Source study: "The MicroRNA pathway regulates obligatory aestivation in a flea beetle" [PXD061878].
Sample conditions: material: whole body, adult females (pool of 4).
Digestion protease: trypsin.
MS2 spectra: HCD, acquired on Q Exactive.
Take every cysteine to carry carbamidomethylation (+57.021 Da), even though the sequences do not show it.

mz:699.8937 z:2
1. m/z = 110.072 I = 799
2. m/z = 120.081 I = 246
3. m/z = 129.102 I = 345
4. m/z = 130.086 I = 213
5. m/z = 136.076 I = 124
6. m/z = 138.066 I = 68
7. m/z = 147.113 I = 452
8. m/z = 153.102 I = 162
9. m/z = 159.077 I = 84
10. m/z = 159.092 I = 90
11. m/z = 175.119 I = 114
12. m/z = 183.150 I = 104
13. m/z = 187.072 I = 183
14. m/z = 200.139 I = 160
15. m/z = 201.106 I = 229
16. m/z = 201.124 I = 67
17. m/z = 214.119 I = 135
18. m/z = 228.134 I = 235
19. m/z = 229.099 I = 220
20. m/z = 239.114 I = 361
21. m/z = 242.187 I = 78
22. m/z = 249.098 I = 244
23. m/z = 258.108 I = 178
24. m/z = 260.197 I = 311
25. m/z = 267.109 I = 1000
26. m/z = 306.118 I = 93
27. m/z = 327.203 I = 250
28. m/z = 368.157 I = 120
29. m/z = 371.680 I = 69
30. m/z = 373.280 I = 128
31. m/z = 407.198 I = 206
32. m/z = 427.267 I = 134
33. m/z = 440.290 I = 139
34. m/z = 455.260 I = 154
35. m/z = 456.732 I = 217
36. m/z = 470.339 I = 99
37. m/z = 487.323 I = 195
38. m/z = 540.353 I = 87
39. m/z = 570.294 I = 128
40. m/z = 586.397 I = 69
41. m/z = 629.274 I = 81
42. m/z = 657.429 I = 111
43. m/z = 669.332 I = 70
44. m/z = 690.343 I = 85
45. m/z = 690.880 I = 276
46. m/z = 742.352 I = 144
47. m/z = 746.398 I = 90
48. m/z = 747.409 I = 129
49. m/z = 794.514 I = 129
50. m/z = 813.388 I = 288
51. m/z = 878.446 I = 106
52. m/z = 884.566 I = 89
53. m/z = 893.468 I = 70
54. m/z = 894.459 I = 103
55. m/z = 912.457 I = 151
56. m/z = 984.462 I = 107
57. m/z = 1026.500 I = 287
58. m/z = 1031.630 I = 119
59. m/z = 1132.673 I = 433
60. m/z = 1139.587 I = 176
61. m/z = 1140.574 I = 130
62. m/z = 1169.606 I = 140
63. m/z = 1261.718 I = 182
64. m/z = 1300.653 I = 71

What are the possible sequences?
HETFNLAVNLIK
Posterior probability: 99%

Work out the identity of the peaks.
147.113 [y1], 260.197 [y2], 373.280 [y3], 487.323 [y4], 586.397 [y5], 657.429 [y6], 1031.630 [y9], 1132.673 [y10], 1261.718 [y11], 267.109 [b2], 368.157 [b3], 629.274 [b5], 742.352 [b6], 371.680 [b6^2+], 813.388 [b7], 407.198 [b7^2+], 912.457 [b8], 456.732 [b8^2+], 1026.500 [b9], 1139.587 [b10], 570.294 [b10^2+], 129.102 [y1-H2O], 130.086 [y1-NH3], 242.187 [y2-H2O], 249.098 [b2-H2O], 239.114 [a2], 690.880 [prec-H2O^2+], 200.139 [NL-CO internal], 214.119 [VN internal], 228.134 [NL internal], 327.203 [VNL internal], 440.290 [VNLI internal], 110.072 [imm(H)], 120.081 [imm(F)]

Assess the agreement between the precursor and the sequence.
The theoretical m/z is 699.8906, which gives an error of +4.4 ppm.